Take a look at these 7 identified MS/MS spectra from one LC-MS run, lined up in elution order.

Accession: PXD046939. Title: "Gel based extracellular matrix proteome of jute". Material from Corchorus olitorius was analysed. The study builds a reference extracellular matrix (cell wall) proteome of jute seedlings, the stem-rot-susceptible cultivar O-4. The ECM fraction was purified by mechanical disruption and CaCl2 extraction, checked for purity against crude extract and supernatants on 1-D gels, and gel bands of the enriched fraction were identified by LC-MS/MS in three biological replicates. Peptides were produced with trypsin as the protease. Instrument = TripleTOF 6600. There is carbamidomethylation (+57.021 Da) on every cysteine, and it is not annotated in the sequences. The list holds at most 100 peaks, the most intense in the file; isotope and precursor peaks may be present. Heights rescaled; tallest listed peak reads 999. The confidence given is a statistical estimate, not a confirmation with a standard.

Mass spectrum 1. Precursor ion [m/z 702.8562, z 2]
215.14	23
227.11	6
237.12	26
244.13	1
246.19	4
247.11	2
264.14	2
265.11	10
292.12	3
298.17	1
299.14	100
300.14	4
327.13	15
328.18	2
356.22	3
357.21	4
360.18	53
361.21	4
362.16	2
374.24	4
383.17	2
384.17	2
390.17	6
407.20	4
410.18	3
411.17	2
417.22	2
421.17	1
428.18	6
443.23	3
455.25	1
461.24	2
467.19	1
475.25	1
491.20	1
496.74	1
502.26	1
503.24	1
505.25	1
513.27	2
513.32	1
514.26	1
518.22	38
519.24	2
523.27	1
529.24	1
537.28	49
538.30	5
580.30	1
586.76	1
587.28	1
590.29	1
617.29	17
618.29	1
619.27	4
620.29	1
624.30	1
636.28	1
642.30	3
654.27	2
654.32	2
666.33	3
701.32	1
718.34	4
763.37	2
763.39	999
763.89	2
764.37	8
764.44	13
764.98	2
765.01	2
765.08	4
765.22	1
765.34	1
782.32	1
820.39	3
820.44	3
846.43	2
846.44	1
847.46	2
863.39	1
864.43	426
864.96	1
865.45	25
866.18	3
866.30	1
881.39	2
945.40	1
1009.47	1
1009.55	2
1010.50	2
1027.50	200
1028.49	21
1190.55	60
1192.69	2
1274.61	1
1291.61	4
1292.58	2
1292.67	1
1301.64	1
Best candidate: LTYYTPEYQVK
Chance of being right: 0.99
Fragment ions:
* 215.14 = b2
* 237.12 = int. TY-CO
* 247.11 = int. TY-H2O
* 265.11 = int. TY
* 299.14 = int. YY-CO
* 300.14 = int. YY-CO iso1
* 327.13 = int. YY
* 356.22 = y3-H2O
* 357.21 = y3-NH3
* 360.18 = b3-H2O
* 362.16 = int. YTP
* 374.24 = y3
* 421.17 = int. EYQ
* 428.18 = int. TYY
* 491.20 = int. YTPE
* 505.25 = y8-H2O²⁺
* 514.26 = y8²⁺
* 518.22 = int. PEYQ
* 586.76 = y9-H2O²⁺
* 617.29 = int. PEYQV
* 618.29 = int. PEYQV iso1
* 624.30 = b5-H2O
* 642.30 = b5
* 666.33 = y5
* 763.39 = y6
* 846.43 = y7-H2O
* 864.43 = y7
* 865.45 = y7 iso1
* 1009.47 = y8-H2O
* 1027.50 = y8
* 1028.49 = y8 iso1
* 1190.55 = y9
* 1291.61 = y10

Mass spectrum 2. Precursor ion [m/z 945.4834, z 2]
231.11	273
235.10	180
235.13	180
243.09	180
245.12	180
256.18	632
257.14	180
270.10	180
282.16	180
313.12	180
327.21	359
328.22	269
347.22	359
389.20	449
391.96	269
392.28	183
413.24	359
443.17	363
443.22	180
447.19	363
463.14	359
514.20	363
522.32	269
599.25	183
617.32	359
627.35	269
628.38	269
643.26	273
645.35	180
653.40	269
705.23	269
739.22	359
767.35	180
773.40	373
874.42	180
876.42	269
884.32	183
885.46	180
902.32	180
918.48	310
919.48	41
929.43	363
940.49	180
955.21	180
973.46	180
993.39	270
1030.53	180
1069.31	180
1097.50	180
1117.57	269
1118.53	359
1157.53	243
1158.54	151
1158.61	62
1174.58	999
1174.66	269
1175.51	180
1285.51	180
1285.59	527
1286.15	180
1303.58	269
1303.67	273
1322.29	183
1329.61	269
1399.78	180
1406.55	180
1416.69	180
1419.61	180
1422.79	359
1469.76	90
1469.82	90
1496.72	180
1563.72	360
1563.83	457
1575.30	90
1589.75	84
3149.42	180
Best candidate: VVGAFLEGGSAEENQAIAK
Chance of being right: 0.90
Fragment ions:
* 327.21 = b4
* 627.35 = y6-NH3
* 773.40 = b8
* 885.46 = y8-NH3
* 973.46 = y9
* 1117.57 = b12
* 1157.53 = y12-NH3
* 1158.54 = y12-NH3 iso1
* 1174.58 = y12
* 1285.59 = y13-H2O
* 1303.58 = y13
* 1416.69 = y14
* 1563.72 = y15

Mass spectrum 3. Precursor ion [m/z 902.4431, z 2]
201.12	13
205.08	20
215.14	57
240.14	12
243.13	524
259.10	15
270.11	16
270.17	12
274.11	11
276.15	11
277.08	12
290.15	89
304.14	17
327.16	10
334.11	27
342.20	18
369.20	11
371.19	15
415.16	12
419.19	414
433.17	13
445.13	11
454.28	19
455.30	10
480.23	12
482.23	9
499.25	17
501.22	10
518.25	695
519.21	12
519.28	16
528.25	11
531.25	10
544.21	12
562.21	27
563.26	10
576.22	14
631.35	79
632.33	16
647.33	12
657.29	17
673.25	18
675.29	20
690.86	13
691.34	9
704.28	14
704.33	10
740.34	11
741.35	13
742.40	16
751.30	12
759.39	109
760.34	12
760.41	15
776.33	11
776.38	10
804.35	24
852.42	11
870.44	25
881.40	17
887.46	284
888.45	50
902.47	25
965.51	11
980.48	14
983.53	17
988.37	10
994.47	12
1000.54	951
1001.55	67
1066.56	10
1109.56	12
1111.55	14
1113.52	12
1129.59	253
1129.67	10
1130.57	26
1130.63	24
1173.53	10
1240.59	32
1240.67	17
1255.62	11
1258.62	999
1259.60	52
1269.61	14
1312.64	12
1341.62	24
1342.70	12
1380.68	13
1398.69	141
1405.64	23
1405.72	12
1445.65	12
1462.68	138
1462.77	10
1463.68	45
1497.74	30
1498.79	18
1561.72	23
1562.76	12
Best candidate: LEVGM[Oxidation]EELQQIVEDR
Chance of being right: 0.99
Fragment ions:
* 215.14 = a2
* 243.13 = b2
* 277.08 = int. M[Oxidation]E
* 290.15 = y2
* 304.14 = int. VGM[Oxidation]
* 342.20 = b3
* 371.19 = int. ELQ
* 419.19 = y3
* 433.17 = int. EVGM[Oxidation]
* 499.25 = int. ELQQ
* 501.22 = y4-NH3
* 518.25 = y4
* 519.21 = int. M[Oxidation]EEL
* 528.25 = b5-H2O
* 631.35 = y5
* 657.29 = b6-H2O
* 675.29 = b6
* 740.34 = b7-CH4SO
* 742.40 = y6-NH3
* 759.39 = y6
* 804.35 = b7
* 870.44 = y7-NH3
* 887.46 = y7
* 888.45 = y7 iso1
* 983.53 = y8-NH3
* 1000.54 = y8
* 1001.55 = y8 iso1
* 1109.56 = b10-CH4SO
* 1111.55 = y9-H2O
* 1129.59 = y9
* 1130.57 = y9 iso1
* 1173.53 = b10
* 1240.59 = y10-H2O
* 1258.62 = y10
* 1259.60 = y10 iso1
* 1269.61 = b11-NH3
* 1398.69 = y12-CH4SO
* 1405.64 = y11
* 1445.65 = y12-NH3
* 1462.68 = y12
* 1463.68 = y12 iso1
* 1497.74 = b13-NH3
* 1561.72 = y13

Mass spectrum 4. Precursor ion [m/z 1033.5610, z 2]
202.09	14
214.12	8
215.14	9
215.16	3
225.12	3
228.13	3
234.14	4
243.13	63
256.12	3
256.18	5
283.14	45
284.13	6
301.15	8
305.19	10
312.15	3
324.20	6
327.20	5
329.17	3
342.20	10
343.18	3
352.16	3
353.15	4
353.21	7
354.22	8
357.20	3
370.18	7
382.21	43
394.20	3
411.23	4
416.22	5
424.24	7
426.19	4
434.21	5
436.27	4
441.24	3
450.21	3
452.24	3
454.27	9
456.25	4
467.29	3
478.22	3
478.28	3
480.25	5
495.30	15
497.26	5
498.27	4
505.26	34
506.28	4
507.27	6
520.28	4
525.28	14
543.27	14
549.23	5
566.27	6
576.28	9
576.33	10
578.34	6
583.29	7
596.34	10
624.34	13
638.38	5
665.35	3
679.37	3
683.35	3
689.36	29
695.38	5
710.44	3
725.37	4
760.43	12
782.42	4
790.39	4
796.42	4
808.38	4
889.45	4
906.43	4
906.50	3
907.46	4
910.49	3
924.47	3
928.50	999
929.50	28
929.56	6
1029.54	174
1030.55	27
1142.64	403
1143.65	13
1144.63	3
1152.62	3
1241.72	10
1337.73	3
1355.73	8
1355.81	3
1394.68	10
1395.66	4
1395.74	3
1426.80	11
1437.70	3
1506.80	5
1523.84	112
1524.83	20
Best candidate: ELVNSPANVLTPAALAAEASK
Chance of being right: 0.99
Fragment ions:
* 215.14 = a2
* 225.12 = b2-H2O
* 234.14 = y2
* 243.13 = b2
* 283.14 = int. PAN
* 301.15 = int. VNS
* 305.19 = y3
* 324.20 = b3-H2O
* 327.20 = int. LVN
* 342.20 = b3
* 353.21 = int. PAAL
* 370.18 = int. NSPA
* 382.21 = int. PANV
* 416.22 = y4-H2O
* 434.21 = y4
* 456.25 = b4
* 505.26 = y5
* 506.28 = y11-H2O²⁺
* 525.28 = b5-H2O
* 543.27 = b5
* 576.28 = y6
* 596.34 = int. PANVLT
* 689.36 = y7
* 760.43 = y8
* 808.38 = b8-NH3
* 906.43 = b9-H2O
* 907.46 = b9-NH3
* 910.49 = y10-H2O
* 924.47 = b9
* 928.50 = y10
* 929.50 = y10 iso1
* 1029.54 = y11
* 1030.55 = y11 iso1
* 1142.64 = y12
* 1143.65 = y12 iso1
* 1241.72 = y13
* 1337.73 = y14-H2O
* 1355.73 = y14
* 1426.80 = y15
* 1506.80 = y16-NH3
* 1523.84 = y16
* 1524.83 = y16 iso1

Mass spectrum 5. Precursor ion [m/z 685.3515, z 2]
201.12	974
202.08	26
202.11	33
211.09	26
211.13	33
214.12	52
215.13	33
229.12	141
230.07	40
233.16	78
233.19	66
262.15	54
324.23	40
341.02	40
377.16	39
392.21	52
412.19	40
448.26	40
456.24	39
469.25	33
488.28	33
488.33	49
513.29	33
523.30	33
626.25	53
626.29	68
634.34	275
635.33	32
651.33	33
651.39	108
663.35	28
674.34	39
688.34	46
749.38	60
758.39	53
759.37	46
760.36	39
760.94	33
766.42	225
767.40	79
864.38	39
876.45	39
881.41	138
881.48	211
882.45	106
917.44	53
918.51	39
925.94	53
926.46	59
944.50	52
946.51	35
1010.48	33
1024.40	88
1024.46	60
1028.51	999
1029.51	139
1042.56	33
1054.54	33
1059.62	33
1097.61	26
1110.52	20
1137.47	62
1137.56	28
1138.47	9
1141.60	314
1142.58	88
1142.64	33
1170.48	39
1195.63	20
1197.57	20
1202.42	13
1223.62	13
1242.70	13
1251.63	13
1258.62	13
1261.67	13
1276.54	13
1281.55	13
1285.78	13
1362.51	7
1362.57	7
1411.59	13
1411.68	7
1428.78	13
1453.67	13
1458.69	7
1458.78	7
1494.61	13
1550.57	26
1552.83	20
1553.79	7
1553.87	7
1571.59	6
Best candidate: EVIFDDYLLSR
Chance of being right: 0.99
Fragment ions:
* 201.12 = a2
* 229.12 = b2
* 262.15 = y2
* 488.33 = y4
* 634.34 = y5-NH3
* 635.33 = y5-NH3 iso1
* 651.39 = y5
* 749.38 = y6-NH3
* 766.42 = y6
* 864.38 = b7-H2O
* 881.41 = y7
* 1010.48 = y8-H2O
* 1028.51 = y8
* 1029.51 = y8 iso1
* 1141.60 = y9
* 1195.63 = b10
* 1223.62 = y10-NH3

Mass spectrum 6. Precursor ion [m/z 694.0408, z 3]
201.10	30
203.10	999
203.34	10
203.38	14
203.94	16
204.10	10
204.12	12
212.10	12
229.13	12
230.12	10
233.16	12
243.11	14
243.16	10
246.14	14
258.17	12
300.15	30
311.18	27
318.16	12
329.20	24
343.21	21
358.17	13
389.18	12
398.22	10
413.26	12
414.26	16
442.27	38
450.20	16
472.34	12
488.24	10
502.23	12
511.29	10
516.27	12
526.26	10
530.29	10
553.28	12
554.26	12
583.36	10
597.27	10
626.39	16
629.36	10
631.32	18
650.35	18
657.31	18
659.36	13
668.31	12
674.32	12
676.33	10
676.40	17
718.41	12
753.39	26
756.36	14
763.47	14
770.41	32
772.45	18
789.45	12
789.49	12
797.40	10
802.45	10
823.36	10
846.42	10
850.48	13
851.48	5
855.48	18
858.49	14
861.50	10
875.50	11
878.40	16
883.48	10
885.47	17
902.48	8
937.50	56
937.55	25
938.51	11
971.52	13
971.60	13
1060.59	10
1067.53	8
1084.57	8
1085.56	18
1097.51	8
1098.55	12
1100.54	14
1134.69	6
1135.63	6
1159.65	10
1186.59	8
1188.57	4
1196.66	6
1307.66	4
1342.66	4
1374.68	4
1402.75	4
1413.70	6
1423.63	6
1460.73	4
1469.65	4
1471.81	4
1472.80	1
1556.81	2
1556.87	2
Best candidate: DNKLDALLLM[Oxidation]SSGSFILAR
Chance of being right: 0.90
Fragment ions:
* 229.13 = y2-NH3
* 358.17 = b3
* 472.34 = y4
* 650.35 = b12-H2O²⁺
* 657.31 = b6
* 659.36 = b12²⁺
* 753.39 = b7-NH3
* 763.47 = y7
* 770.41 = b7
* 850.48 = y8
* 851.48 = y8 iso1
* 883.48 = b8
* 937.50 = y9
* 938.51 = y9 iso1
* 1067.53 = y10-NH3
* 1084.57 = y10
* 1374.68 = b13

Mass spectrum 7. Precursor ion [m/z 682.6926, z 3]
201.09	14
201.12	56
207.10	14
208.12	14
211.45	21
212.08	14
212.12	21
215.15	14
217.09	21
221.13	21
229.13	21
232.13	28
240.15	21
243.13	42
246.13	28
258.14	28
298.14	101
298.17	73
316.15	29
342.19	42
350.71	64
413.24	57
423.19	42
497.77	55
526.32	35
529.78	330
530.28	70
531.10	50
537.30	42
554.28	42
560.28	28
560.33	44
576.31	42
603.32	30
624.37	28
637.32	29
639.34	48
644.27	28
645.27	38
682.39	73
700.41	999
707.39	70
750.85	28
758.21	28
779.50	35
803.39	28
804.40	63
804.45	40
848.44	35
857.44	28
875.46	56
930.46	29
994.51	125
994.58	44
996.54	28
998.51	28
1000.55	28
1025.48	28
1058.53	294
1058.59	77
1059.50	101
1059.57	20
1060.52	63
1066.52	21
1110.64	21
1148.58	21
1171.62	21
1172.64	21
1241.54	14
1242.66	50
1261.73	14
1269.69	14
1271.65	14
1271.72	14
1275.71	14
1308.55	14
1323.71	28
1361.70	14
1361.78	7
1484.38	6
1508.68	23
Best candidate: DTVFDLIALPGGM[Oxidation]PGATNLK
Chance of being right: 0.90
Fragment ions:
* 217.09 = b2
* 298.14 = b3-H2O
* 316.15 = b3
* 342.19 = y7-NH3²⁺
* 350.71 = y7²⁺
* 413.24 = int. DLIA
* 497.77 = y11-CH4SO²⁺
* 529.78 = y11²⁺
* 530.28 = y11²⁺ iso1
* 700.41 = y7
* 804.40 = b7
* 857.44 = b8-H2O
* 875.46 = b8
* 1058.53 = y11
* 1171.62 = y12
* 1242.66 = y13